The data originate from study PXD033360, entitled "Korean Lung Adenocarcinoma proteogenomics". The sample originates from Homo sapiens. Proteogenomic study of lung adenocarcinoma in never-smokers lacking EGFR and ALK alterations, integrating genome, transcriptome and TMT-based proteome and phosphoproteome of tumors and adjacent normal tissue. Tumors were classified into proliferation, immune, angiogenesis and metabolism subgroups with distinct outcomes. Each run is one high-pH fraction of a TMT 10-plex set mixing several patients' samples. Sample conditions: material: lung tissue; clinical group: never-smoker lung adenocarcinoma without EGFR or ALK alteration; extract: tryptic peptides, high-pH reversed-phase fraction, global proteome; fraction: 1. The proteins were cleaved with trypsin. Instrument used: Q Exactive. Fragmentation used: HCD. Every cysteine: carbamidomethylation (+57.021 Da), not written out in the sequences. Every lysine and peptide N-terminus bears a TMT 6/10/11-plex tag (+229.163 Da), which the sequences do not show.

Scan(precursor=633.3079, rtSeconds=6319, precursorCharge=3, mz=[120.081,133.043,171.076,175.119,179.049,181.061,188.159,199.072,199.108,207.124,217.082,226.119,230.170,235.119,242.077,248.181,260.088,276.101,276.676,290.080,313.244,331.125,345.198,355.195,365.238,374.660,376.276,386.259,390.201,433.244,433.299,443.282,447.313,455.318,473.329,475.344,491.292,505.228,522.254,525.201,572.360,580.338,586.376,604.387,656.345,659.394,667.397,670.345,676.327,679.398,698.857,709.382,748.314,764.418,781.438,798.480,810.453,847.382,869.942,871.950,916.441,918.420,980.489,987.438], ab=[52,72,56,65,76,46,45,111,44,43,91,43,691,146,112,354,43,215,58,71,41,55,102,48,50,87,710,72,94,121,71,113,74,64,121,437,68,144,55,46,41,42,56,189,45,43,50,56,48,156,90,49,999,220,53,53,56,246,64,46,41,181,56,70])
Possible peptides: {"DCQDVASECEVK": "99%"}
PTMs: only the fixed ones
Formula: C71[13C]8H130N18[15N]2O29S2
Explained intensity: 56%
Cleavages seen: 9 of 11
Organism: Homo sapiens
Precursor neutral mass: 1896.902 Da
Cleavage: one end was not made by the enzyme
Order taken from the database: Q3-D4, S7-E8
Identified fragments: 133.043 immonium C(cam); 199.072 internal SE-H2O; 217.082 internal SE; 230.170 cleaved tag; 290.080 internal EC; 345.198 b1; 376.276 y1; 475.344 y2; 505.228 b2; 586.376 y3-H2O; 604.387 y3; 748.314 b4; 764.418 y4; 847.382 b5; 918.420 b6; 980.489 y6; 987.438 b7-H2O